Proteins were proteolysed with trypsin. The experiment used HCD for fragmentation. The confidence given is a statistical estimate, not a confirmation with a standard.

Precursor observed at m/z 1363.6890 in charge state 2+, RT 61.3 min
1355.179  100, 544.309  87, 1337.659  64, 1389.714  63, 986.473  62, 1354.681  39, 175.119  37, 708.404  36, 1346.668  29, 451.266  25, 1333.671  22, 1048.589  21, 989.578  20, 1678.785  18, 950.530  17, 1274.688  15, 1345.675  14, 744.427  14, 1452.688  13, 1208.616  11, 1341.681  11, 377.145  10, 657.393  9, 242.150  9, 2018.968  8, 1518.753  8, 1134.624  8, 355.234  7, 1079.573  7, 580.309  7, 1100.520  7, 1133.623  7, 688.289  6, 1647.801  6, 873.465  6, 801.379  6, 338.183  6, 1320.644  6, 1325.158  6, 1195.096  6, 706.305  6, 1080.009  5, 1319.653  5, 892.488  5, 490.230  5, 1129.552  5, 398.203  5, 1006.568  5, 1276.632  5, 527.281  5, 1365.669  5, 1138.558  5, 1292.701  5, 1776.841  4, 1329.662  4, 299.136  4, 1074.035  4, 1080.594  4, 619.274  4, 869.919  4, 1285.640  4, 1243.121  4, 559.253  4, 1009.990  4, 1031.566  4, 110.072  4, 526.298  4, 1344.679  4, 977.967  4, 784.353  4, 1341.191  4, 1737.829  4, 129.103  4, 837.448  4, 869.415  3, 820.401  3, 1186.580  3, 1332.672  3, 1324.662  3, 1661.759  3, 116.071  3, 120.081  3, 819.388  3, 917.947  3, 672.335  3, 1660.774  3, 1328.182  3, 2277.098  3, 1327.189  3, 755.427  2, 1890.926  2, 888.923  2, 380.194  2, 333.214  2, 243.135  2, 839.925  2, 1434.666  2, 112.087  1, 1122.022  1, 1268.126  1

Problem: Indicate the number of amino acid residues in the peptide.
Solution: It contains 22 residues.

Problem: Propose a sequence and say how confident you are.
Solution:
#1 LQLLTGEHRPEDEEELEKELYR [99%]

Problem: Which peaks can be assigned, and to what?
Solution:
H immonium: 110.072
R-NH3 immonium: 112.087
y1: 175.119
b2: 242.150
EL internal: 243.135
y2: 338.183
b3: 355.234
y3: 451.266
y4: 580.309
y5: 708.404
b7: 755.427
y6: 837.448
b15^2+: 888.923
b8: 892.488
y14^2+: 917.947
y7: 950.530
y15-NH3^2+: 977.967
y15^2+: 986.473
b17^2+: 1009.990
b9-NH3: 1031.566
b9: 1048.589
b18^2+: 1074.035
y8: 1079.573
b19-H2O^2+: 1129.552
b19^2+: 1138.558
y19^2+: 1186.580
b20^2+: 1195.096
y9: 1208.616
y20^2+: 1243.121
b21-NH3^2+: 1268.126
b11: 1274.688
b21^2+: 1276.632
y10-H2O: 1319.653
y10-NH3: 1320.644
y10: 1337.659
precursor-H2O^2+: 1354.681
precursor-NH3^2+: 1355.179
b12: 1389.714
y11-H2O: 1434.666
y11: 1452.688
b13: 1518.753
b14: 1647.801
y13-H2O: 1660.774
y13-NH3: 1661.759
y13: 1678.785
b15: 1776.841
b17: 2018.968

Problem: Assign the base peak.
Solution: The ion precursor-NH3^2+ accounts for m/z 1355.179: the whole peptide after loss of ammonia.